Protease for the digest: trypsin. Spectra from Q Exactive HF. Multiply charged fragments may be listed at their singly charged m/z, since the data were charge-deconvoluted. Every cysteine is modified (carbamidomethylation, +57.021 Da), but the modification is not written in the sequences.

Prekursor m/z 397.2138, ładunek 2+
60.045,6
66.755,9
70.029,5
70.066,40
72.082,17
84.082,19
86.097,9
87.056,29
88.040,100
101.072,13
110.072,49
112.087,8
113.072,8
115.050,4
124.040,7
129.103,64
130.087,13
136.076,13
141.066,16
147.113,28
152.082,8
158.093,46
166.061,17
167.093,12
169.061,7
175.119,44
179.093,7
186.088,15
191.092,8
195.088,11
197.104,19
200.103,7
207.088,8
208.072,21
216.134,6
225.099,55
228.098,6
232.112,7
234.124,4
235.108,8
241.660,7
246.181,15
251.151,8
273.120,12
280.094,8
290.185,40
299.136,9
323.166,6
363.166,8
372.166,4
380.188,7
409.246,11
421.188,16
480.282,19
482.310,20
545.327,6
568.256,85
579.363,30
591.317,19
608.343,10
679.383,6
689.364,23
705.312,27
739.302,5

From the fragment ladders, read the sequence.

With m/z 397.2138 and charge 2+, the precursor has a neutral mass of 792.413 Da.

y ions, from the C-terminus, starting at water plus a proton (19.018):
y1 147.113: +128.095 = K
y2 246.181: +99.068 = V
y3 409.246: +163.065 = Y
y4 480.282: +71.036 = A
y5 608.343: +128.061 = Q
y6 679.383: +71.040 = A
Gap from the last y ion to MH+: 114.04 = N

Peptide: NAQAYVK | calculated mass: 792.413 Da.

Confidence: 99%
Explained peaks: imm. V at 72.08; imm. K-NH3 at 84.08; a1 at 87.06; imm. Q at 101.07; y1-H2O at 129.10; y1-NH3 at 130.09; imm. Y at 136.08; y1 at 147.11; a2 at 158.09; b2-NH3 at 169.06; b2 at 186.09; y2 at 246.18; int(QAY) at 363.17; y3 at 409.25; y4 at 480.28; y5-NH3 at 591.32; y5 at 608.34; y6 at 679.38